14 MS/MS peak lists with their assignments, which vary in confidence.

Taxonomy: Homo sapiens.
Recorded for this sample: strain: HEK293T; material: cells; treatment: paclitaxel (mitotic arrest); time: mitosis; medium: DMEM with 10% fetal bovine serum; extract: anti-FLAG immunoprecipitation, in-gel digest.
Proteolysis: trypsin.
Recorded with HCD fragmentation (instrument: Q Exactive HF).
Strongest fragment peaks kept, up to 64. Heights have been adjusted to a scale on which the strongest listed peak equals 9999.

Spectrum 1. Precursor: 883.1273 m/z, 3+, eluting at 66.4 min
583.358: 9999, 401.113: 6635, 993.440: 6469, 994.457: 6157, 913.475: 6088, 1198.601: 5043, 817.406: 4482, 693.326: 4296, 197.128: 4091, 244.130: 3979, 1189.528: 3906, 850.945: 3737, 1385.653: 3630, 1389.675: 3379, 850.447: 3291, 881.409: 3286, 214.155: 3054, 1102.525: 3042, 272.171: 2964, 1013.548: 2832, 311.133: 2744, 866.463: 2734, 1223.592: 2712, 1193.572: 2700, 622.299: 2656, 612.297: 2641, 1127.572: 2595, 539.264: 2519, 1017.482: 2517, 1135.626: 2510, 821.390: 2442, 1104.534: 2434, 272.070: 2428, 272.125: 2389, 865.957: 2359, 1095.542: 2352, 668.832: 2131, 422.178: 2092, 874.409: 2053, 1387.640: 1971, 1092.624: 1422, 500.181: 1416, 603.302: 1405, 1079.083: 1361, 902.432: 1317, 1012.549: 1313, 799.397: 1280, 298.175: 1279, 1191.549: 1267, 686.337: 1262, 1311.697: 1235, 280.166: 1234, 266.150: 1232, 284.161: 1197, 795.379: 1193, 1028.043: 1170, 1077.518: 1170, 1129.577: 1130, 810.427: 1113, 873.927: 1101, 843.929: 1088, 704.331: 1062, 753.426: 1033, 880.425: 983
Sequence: ITH[Carbamidomethyl]EVDELTQIIADVSQDPTLPR (very weak); else ITHEVD[Carbamidomethyl]ELTQIIADVSQDPTLPR (very weak); else ITHEVDE[Carbamidomethyl]LTQIIADVSQDPTLPR (very weak); else ITHE[Carbamidomethyl]VDELTQIIADVSQDPTLPR (very weak)
Positional isomers that this scan does not fully resolve.
Peak assignments for the first candidate:
mz,ion
197.128,b_2-H2O
272.171,y_2
539.264,b_9-H2O(2+)
583.358,y_5
603.302,b_10-H2O(2+)
612.297,b_10(2+)
668.832,b_11(2+)
881.409,b_7
913.475,y_8
1012.549,y_9
1077.518,b_9-H2O
1095.542,b_9
1127.572,y_10
1198.601,y_11
1223.592,b_10
1311.697,y_12

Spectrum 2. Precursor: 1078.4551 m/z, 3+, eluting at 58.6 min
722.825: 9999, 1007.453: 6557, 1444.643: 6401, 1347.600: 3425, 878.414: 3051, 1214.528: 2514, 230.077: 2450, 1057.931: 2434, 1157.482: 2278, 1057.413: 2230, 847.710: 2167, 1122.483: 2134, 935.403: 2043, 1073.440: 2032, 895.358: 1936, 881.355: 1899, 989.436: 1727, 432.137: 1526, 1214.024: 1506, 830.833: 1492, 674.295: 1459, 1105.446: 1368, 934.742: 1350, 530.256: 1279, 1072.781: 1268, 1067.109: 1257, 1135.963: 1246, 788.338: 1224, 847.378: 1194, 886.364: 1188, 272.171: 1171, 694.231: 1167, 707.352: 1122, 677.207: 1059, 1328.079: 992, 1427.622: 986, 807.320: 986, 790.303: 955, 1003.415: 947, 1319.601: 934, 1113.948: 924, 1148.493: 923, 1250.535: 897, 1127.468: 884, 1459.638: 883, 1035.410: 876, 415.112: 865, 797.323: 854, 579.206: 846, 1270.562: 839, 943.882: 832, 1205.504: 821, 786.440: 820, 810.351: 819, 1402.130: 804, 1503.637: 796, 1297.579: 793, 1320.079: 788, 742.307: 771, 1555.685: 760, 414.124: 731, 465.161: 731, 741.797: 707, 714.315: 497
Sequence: DNSDFDLLTVSETANEPPQDEGNSFNSPR and a calcium ion in place of two protons (+37.947 Da), position not fixed by the fragments (strong)
Peak assignments:
mz,ion
230.077,b_2
272.171,y_2
414.124,b_4-H2O
415.112,b_4-NH3
432.137,b_4
465.161,int SDFD
579.206,b_5
674.295,y_12(2+)
677.207,b_6-NH3
694.231,b_6
707.352,y_6
714.315,y_13-NH3(2+)
722.825,y_13(2+)
797.323,y_14-H2O(2+)
807.320,b_7
878.414,y_8
989.436,y_9-H2O
1007.453,y_9
1057.413,y_19(2+)
1072.781,prec-NH3(3+)
1105.446,y_10-NH3
1122.483,y_10
1157.482,y_21(2+)
1205.504,y_22-NH3(2+)
1214.024,y_22(2+)
1214.528,y_22(2+)+i
1250.535,y_11
1270.562,y_23(2+)
1328.079,y_24(2+)
1347.600,y_12
1427.622,y_13-NH3
1444.643,y_13

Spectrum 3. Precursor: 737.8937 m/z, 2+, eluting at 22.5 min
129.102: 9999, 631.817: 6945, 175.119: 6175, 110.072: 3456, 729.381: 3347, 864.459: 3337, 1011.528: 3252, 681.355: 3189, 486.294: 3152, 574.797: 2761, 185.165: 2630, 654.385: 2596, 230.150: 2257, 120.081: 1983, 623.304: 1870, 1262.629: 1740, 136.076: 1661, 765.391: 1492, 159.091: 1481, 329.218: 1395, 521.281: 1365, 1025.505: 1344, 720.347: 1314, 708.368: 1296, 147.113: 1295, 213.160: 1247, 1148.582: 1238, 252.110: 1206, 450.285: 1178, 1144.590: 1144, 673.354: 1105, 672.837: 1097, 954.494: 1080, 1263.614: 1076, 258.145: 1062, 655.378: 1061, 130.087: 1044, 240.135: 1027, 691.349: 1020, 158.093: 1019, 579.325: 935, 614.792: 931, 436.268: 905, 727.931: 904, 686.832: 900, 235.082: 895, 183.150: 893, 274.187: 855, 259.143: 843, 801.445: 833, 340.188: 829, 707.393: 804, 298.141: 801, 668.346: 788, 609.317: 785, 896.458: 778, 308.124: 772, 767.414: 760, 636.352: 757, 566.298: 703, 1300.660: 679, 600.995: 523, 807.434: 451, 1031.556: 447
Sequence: LVNH[Carbamidomethyl]FVEEFKR (moderate)
Peak assignments:
mz,ion
110.072,Imm-H
120.081,Imm-F
158.093,y_1-NH3
175.119,y_1
185.165,a_2
213.160,b_2
450.285,y_3
521.281,b_4
574.797,y_8(2+)
579.325,y_4
623.304,y_9-NH3(2+)
631.817,y_9(2+)
668.346,b_5
672.837,y_10-NH3(2+)
681.355,y_10(2+)
691.349,y_5-NH3
708.368,y_5
729.381,prec-NH3(2+)
767.414,b_6
807.434,y_6
896.458,b_7
954.494,y_7
1025.505,b_8
1148.582,y_8
1262.629,y_9
1300.660,b_10

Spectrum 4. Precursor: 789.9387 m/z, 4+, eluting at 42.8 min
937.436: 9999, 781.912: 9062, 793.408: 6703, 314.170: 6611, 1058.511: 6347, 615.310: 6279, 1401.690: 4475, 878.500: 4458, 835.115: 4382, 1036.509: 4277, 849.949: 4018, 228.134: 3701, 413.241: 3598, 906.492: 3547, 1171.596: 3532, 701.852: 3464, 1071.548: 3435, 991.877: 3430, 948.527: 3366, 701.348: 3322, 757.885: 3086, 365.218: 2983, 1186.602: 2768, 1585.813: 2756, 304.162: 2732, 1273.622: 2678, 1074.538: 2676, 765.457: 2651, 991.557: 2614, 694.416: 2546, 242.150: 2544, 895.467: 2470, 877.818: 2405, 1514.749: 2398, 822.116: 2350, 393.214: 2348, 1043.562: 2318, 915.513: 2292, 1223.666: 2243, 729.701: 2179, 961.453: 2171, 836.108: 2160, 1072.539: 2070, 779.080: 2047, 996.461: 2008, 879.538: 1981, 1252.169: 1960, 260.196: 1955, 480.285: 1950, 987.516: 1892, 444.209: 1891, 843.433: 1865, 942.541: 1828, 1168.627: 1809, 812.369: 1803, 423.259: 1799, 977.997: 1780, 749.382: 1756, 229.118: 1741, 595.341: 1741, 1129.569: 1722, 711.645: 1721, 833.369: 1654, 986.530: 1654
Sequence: ALEVIKPAHILQEKEEQH[Carbamidomethyl]QLAVTAYLK (very weak); else ALEVIKPAHILQEK[Carbamidomethyl]EEQHQLAVTAYLK (very weak)
Positional isomers that this scan does not fully resolve.
Peak assignments for the first candidate:
mz,ion
260.196,y_2
314.170,b_3
413.241,b_4
423.259,y_3
480.285,b_9(2+)
595.341,y_5
694.416,y_6
711.645,y_24(4+)
765.457,y_7
779.080,y_19(3+)
835.115,y_21(3+)
877.818,y_22(3+)
906.492,b_16-NH3(2+)
915.513,y_23(3+)
942.541,b_9-NH3
948.527,y_24(3+)
977.997,y_16-NH3(2+)
991.557,y_25(3+)
1223.666,b_21-NH3(2+)
1252.169,y_21(2+)

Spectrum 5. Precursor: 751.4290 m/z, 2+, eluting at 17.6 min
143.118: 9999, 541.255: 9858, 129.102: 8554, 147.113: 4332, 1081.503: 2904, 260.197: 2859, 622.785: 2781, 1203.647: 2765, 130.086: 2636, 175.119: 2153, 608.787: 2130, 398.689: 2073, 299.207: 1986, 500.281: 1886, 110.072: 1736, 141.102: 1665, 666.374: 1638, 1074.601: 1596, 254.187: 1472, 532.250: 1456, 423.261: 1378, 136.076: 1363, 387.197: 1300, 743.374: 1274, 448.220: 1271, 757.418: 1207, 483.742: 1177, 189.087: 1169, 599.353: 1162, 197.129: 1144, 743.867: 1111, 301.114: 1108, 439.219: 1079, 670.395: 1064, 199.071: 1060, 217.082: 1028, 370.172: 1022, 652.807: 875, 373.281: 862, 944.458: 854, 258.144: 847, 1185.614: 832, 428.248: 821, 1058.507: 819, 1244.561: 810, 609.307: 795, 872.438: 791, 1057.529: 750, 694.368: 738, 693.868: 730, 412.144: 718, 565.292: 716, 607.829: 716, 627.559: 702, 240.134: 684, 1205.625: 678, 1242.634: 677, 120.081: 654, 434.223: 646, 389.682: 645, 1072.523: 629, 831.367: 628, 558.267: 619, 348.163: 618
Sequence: [Carbamidomethyl]-LKESEEKEVLLK (strong)
Elemental formula: C66H116N16O23
Bond coverage: 6 of 11
Peak assignments:
mz,ion
129.102,y_1-H2O
130.086,y_1-NH3
143.118,a_1
147.113,y_1
260.197,y_2
299.207,b_2
373.281,y_3
428.248,b_3
565.292,b_9(2+)
666.374,y_11(2+)
1074.601,y_9
1203.647,y_10

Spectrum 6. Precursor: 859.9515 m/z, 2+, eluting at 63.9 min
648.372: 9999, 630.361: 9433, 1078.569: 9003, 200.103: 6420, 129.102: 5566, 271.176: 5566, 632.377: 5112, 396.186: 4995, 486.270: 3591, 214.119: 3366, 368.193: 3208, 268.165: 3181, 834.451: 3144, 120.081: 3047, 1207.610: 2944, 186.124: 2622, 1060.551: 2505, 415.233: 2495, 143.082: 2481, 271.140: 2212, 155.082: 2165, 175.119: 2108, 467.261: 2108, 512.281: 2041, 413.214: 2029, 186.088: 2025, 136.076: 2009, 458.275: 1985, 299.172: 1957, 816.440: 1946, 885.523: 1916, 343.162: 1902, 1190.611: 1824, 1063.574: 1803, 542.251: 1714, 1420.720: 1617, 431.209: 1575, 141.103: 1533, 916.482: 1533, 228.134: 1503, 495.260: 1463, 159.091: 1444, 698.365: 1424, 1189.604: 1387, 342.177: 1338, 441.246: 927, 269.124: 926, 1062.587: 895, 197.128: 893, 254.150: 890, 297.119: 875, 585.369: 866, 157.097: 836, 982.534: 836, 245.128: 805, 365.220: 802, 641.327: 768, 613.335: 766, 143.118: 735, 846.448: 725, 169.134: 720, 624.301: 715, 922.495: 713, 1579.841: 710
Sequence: AAGVNVEPFWP[Oxidation]GLFAK (weak); else AAGVNVEPFW[Oxidation]PGLFAK (very weak)
Positional isomers that this scan does not fully resolve.
Peak assignments for the first candidate:
mz,ion
120.081,Imm-F
129.102,y_1-H2O
143.082,b_2
159.091,Imm-W
200.103,b_3
228.134,int AGV
271.140,int GVN
271.176,a_4
299.172,b_4
342.177,int AGVN
343.162,int NVE
365.220,y_3
396.186,b_5-NH3
413.214,b_5
431.209,int PFW
495.260,b_6-NH3
512.281,b_6
613.335,a_7
624.301,b_7-NH3
641.327,b_7
648.372,y_6
834.451,y_7
1078.569,y_9
1189.604,y_10-H2O
1190.611,y_10-H2O+i
1207.610,y_10
1420.720,y_12

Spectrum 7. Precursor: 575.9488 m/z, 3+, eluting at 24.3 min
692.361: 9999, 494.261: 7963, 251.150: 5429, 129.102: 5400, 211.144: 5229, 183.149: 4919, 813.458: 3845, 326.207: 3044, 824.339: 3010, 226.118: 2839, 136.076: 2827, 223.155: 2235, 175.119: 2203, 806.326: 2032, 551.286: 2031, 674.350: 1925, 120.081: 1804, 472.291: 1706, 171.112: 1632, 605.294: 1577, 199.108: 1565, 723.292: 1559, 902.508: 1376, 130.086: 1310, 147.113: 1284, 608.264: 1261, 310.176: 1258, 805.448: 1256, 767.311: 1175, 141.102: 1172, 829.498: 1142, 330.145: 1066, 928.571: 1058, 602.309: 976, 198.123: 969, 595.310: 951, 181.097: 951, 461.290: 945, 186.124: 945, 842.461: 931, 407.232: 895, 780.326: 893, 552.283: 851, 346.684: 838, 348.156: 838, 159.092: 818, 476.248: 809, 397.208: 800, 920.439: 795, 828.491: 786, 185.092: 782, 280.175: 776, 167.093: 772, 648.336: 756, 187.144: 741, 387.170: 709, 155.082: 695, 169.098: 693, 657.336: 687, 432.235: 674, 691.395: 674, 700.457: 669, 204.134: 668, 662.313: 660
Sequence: GKYSD[Carbamidomethyl]DTPLPTPSYK (very weak); else [Carbamidomethyl]-GKYSDDTPLPTPSYK (very weak); else GK[Carbamidomethyl]YSDDTPLPTPSYK (very weak)
Positional isomers that this scan does not fully resolve.
Peak assignments for the first candidate:
mz,ion
129.102,y_1-H2O
130.086,y_1-NH3
136.076,Imm-Y
147.113,y_1
169.098,b_2-NH3
183.149,int PL-CO
185.092,int PS
186.124,b_2
199.108,y_3(2+)
211.144,int PL
310.176,y_2
330.145,int PSY-H2O
346.684,y_6(2+)
348.156,int PSY
397.208,y_3
476.248,y_4-H2O
494.261,y_4
595.310,y_5
608.264,b_5
674.350,y_6-H2O
692.361,y_6
723.292,b_6
805.448,y_7
806.326,b_7-H2O
824.339,b_7

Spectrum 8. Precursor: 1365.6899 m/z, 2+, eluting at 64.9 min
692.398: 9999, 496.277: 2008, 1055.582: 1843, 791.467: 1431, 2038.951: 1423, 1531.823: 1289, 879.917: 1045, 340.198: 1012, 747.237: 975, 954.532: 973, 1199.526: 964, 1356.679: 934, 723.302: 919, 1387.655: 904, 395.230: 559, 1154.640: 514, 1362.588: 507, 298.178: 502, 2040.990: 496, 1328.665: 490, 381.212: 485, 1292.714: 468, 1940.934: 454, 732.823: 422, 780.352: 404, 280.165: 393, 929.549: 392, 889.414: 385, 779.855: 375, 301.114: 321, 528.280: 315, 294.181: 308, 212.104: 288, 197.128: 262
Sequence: [Carbamidomethyl]-NEDEDSPNKLYTLVTYVPVTTFK (very weak); else NE[Carbamidomethyl]DEDSPNKLYTLVTYVPVTTFK (very weak)
Positional isomers that this scan does not fully resolve.
Peak assignments for the first candidate:
mz,ion
197.128,int VP
212.104,int PN
280.165,int PVT-H2O
294.181,y_2
298.178,int PVT
301.114,b_2
340.198,int PNK
395.230,y_3
496.277,y_4
692.398,y_6
723.302,b_12-H2O(2+)
747.237,b_6
779.855,b_13-H2O(2+)
780.352,b_13-NH3(2+)
791.467,y_7
879.917,b_15-H2O(2+)
954.532,y_8
1055.582,y_9
1154.640,y_10
1199.526,b_10
1356.679,prec-H2O(2+)
1362.588,b_11
1531.823,y_13
2038.951,b_17

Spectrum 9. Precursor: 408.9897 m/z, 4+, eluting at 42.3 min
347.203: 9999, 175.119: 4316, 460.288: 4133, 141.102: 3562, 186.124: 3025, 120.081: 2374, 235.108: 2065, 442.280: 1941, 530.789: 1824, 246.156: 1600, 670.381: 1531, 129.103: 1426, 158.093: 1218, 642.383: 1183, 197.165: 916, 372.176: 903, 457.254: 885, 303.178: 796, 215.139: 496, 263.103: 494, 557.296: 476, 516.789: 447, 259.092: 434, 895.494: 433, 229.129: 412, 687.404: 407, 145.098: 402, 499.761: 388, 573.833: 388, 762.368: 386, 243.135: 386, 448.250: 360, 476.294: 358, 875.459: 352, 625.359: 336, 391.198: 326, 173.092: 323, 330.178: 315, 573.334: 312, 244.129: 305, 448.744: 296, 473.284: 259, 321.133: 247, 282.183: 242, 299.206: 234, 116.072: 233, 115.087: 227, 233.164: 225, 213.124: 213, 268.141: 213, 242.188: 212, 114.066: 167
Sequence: [Carbamidomethyl]-KIEEIKDFLLTAR (moderate); else K[Carbamidomethyl]IEEIKDFLLTAR (very weak)
Positional isomers that this scan does not fully resolve.
Peak assignments for the first candidate:
mz,ion
120.081,Imm-F
141.102,b_2-H2O(2+)
145.098,int TA-CO
158.093,y_1-NH3
173.092,int TA
175.119,y_1
186.124,b_1
215.139,int LT
229.129,y_2-NH3
235.108,int DF-CO
242.188,int IK
243.135,int IE
244.129,int KD
246.156,y_2
259.092,int EE
263.103,int DF
282.183,b_2-NH3
299.206,b_2
330.178,y_3-NH3
347.203,y_3
372.176,int IEE
391.198,int KDF
442.280,y_4-H2O
448.250,b_7-H2O(2+)
448.744,b_7-NH3(2+)
457.254,b_7(2+)
460.288,y_4
473.284,y_8-H2O(2+)
530.789,b_8(2+)
557.296,b_4
642.383,a_5
670.381,b_5
895.494,b_7-H2O

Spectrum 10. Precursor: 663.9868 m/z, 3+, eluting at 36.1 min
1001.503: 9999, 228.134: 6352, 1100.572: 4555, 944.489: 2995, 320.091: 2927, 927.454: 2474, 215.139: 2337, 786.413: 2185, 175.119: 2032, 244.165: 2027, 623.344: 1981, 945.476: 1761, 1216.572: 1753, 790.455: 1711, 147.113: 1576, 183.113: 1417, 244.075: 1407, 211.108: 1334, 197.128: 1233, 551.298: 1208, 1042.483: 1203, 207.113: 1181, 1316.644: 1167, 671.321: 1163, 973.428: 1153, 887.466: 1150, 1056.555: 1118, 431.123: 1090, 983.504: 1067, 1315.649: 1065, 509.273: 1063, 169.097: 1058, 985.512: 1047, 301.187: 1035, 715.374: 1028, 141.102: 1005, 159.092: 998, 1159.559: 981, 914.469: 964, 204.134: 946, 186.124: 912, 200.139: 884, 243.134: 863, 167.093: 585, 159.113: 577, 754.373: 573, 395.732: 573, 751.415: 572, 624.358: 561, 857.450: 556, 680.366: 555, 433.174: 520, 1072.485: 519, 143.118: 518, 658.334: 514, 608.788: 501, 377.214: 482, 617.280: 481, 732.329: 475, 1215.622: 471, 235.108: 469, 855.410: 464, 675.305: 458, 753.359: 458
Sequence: IEGDM[Oxidation]IVC[Carbamidomethyl]AAYAH[Carbamidomethyl]ELPK (weak); else IEGDM[Oxidation]IVC[Carbamidomethyl]AAYAHE[Carbamidomethyl]LPK (very weak); else IEGDM[Oxidation]IVC[Carbamidomethyl]AAYAHELPK[Carbamidomethyl] (very weak)
Positional isomers that this scan does not fully resolve.
Peak assignments for the first candidate:
mz,ion
147.113,y_1
215.139,a_2
243.134,b_2
244.165,y_2
608.788,y_10(2+)
658.334,y_11(2+)
675.305,b_6
680.366,y_5
751.415,y_6
914.469,y_7
985.512,y_8
1056.555,y_9
1216.572,y_10
1315.649,y_11
1316.644,y_11+i

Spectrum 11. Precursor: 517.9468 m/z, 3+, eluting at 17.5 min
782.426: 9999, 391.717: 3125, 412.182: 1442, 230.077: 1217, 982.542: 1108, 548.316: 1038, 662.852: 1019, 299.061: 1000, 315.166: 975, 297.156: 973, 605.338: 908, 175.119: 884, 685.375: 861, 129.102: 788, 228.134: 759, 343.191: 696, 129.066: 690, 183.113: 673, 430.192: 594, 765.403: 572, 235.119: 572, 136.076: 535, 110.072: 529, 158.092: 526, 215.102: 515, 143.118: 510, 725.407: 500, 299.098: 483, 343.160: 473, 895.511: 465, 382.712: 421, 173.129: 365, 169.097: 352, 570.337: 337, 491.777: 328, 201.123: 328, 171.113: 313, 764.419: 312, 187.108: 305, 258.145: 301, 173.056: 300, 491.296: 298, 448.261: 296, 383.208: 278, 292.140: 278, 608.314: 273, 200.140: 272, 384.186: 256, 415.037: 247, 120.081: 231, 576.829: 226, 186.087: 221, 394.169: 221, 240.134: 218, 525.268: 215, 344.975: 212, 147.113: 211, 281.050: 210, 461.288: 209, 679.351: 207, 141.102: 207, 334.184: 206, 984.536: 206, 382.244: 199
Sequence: GAVDGGLSIPHSTK[Carbamidomethyl]R (weak); else GAVDGGLSIPH[Carbamidomethyl]STKR (very weak)
Positional isomers that this scan does not fully resolve.
Peak assignments for the first candidate:
mz,ion
110.072,Imm-H
129.066,b_2
143.118,int AV-CO
158.092,y_1-NH3
171.113,int AV
173.056,int DG
173.129,int LS-CO
175.119,y_1
183.113,int LS-H2O
187.108,int VD-CO
200.140,a_3
201.123,int LS
215.102,int VD
228.134,b_3
230.077,int DGG
235.119,int PH
240.134,int GLS-H2O
258.145,int GLS
315.166,a_4
334.184,y_5-H2O(2+)
343.160,b_4
343.191,y_5(2+)
382.712,y_6-H2O(2+)
383.208,y_6-NH3(2+)
391.717,y_6(2+)
448.261,y_7(2+)
461.288,y_3
491.777,y_8(2+)
548.316,y_4
576.829,y_10(2+)
605.338,y_11(2+)
608.314,int PHSTK[Carbamidomethyl]
662.852,y_12(2+)
685.375,y_5
764.419,y_6-H2O
765.403,y_6-NH3
782.426,y_6
895.511,y_7
982.542,y_8

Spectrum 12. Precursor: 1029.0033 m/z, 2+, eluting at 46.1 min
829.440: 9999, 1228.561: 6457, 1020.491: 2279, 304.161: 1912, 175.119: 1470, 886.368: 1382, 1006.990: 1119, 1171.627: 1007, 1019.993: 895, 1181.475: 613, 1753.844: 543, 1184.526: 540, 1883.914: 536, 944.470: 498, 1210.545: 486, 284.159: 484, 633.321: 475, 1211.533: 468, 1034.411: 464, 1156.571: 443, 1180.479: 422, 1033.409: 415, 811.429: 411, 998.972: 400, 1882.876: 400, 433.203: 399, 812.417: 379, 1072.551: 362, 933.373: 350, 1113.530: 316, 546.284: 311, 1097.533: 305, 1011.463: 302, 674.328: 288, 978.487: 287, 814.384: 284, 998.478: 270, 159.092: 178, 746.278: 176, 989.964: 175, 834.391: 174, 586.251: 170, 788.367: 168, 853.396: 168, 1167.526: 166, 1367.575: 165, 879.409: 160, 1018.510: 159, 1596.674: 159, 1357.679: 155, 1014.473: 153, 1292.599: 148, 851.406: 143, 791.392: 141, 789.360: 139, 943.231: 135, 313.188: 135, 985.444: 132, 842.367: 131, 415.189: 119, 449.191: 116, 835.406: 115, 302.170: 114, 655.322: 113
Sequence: TSIFWNDVKDPVSIEER with a sodium ion in place of a proton (+21.982 Da); the site is not settled (strong)
Peak assignments:
mz,ion
159.092,Imm-W
175.119,y_1
284.159,b_3-H2O
302.170,b_3
304.161,y_2
415.189,y_3-H2O
433.203,y_3
546.284,y_4
633.321,y_5
811.429,y_7-H2O
812.417,y_7-NH3
829.440,y_7
886.368,b_7
944.470,y_8
978.487,y_16(2+)
985.444,b_8
1019.993,prec-H2O(2+)
1020.491,prec-NH3(2+)
1072.551,y_9
1113.530,b_9
1171.627,y_10
1210.545,b_10-H2O
1211.533,b_10-NH3
1228.561,b_10
1753.844,b_15
1882.876,b_16

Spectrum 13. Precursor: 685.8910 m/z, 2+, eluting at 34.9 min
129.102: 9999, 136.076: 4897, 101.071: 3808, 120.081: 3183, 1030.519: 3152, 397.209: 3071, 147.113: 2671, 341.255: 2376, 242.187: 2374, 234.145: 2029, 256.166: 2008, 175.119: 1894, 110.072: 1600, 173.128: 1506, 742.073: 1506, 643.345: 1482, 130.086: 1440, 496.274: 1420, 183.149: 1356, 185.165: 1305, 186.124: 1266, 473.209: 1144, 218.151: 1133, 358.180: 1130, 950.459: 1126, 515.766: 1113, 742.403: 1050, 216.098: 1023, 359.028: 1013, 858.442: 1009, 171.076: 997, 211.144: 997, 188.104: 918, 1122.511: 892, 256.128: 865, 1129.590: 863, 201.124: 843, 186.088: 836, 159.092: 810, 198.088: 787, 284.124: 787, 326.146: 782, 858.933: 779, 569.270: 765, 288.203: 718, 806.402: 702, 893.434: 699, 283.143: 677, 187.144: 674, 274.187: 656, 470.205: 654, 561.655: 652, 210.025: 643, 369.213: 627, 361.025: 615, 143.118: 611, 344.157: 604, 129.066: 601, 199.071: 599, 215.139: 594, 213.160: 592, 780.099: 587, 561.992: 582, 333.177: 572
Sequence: LKVPEWVD[Carbamidomethyl]TVK (very weak); else LKVPE[Carbamidomethyl]WVDTVK (very weak)
Positional isomers that this scan does not fully resolve.
Peak assignments for the first candidate:
mz,ion
129.102,y_1-H2O
130.086,y_1-NH3
147.113,y_1
159.092,Imm-W
242.187,b_2
341.255,b_3
515.766,y_8(2+)
1030.519,y_8
1129.590,y_9

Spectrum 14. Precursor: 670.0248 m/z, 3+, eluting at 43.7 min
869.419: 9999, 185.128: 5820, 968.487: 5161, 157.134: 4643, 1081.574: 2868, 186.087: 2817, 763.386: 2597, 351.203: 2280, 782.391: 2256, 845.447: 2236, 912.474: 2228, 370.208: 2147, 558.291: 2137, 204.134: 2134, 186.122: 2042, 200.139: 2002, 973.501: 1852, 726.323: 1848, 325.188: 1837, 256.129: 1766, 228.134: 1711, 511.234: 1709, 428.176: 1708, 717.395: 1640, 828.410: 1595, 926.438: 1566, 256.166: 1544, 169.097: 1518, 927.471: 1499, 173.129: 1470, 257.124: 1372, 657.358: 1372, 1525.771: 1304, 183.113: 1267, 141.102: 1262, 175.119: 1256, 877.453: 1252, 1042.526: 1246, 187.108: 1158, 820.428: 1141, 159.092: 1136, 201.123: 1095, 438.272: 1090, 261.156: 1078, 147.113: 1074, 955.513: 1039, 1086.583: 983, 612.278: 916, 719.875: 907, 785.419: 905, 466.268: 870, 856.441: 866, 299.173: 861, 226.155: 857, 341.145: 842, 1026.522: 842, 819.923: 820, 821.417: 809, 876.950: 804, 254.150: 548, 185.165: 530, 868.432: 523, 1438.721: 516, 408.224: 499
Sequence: LAANISGDK[Carbamidomethyl]LVSLGTC[Carbamidomethyl]FGK (weak); else LAANISGD[Carbamidomethyl]KLVSLGTC[Carbamidomethyl]FGK (very weak)
Positional isomers that this scan does not fully resolve.
Peak assignments for the first candidate:
mz,ion
147.113,y_1
157.134,a_2
173.129,int IS-CO
183.113,int IS-H2O
185.128,b_2
186.087,int AN
186.122,y_2-H2O
187.108,y_2-NH3
200.139,int NI-CO
201.123,int IS
204.134,y_2
228.134,int NI
256.166,b_3
257.124,int AAN
299.173,int ANI
351.203,y_3
370.208,b_4
466.268,b_5-NH3
511.234,y_4
612.278,y_5
719.875,y_13(2+)
763.386,y_14(2+)
782.391,y_7
819.923,y_15(2+)
820.428,b_16-H2O(2+)
868.432,y_16-NH3(2+)
869.419,y_8
876.950,y_16(2+)
877.453,y_16(2+)+i
912.474,y_17(2+)
968.487,y_9
1081.574,y_10
1438.721,y_13
1525.771,y_14